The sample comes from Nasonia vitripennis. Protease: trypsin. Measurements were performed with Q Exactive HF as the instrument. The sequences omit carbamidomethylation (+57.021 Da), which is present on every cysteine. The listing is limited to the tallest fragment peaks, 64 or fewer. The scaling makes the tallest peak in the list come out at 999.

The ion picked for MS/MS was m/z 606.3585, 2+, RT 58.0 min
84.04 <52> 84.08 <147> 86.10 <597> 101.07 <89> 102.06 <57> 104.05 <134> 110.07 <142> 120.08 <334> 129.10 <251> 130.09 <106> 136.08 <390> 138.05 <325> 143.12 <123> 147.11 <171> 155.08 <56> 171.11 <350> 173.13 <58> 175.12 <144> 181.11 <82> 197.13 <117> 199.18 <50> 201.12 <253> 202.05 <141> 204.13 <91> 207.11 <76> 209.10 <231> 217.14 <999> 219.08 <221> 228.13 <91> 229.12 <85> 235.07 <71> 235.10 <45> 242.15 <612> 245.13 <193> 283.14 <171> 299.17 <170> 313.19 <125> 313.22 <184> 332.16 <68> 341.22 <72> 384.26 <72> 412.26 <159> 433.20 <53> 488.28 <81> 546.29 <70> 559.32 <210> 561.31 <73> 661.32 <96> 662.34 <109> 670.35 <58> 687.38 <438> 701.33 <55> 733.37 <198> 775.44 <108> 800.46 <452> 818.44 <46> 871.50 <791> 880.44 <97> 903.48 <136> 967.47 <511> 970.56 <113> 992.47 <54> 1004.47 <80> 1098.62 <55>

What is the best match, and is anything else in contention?
LGAVAIQAAIER (confidence 0.99)

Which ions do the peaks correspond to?
| m/z | ion |
|---|---|
| 84.04 | immonium E-H2O |
| 86.10 | immonium L/I |
| 101.07 | immonium Q |
| 102.06 | immonium E |
| 143.12 | a2 |
| 171.11 | b2 |
| 175.12 | y1 |
| 228.13 | int. GAV |
| 242.15 | b3 |
| 299.17 | int. GAVA |
| 313.19 | int. AIQ |
| 313.22 | a4 |
| 341.22 | b4 |
| 384.26 | a5 |
| 412.26 | b5 |
| 488.28 | y4 |
| 559.32 | y5 |
| 670.35 | y6-NH3 |
| 687.38 | y6 |
| 800.46 | y7 |
| 871.50 | y8 |
| 970.56 | y9 |
| 1098.62 | y11 |